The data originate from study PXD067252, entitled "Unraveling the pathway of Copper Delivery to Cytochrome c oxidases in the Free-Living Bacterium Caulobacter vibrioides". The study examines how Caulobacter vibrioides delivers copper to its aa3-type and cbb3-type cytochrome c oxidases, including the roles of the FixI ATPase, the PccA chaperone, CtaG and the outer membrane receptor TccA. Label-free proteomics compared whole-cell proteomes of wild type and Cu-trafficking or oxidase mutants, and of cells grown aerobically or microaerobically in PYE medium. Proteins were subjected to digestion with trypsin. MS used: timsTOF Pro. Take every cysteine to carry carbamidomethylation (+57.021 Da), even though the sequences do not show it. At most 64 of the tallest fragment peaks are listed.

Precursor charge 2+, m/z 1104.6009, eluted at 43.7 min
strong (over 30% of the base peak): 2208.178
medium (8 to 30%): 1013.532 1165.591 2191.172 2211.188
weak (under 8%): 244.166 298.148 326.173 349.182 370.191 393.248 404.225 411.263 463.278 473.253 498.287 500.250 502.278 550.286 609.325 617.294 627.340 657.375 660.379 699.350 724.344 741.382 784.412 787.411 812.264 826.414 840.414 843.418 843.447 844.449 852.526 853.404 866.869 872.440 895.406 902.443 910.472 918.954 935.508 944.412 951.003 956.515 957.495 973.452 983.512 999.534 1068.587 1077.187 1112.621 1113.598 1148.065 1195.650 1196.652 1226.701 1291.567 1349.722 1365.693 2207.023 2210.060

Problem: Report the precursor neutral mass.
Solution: 2207.187 Da, where the mass equals 2 times (m/z − 1.00728).

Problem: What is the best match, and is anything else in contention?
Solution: PLSISENEILVGLGEGPVTQR, probability 99%

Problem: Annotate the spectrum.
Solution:
1013.532,y(10)+
843.418,y(8)+
657.375,y(6)+
411.263,b(4)+
983.512,b(9)+
741.382,b(7)+
404.225,y(3)+
826.414,y(8)-NH3+
853.404,b(8)-NH3+
498.287,b(5)+
609.325,b(6)-H2O+
999.534,y(19)++
956.515,y(9)+
1112.621,y(11)+
1195.650,b(11)+
627.340,b(6)+
393.248,b(4)-H2O+
724.344,b(7)-NH3+

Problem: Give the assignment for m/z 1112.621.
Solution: You are looking at y(11)+ at m/z 1112.621, which corresponds to the last 11 residues (VGLGEGPVTQR), charge 1+.

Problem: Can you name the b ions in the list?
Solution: b4, b5, b6, b7, b9 and b11.

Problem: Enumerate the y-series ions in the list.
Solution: y3, y6, y8, y9, y10, y11 and y19.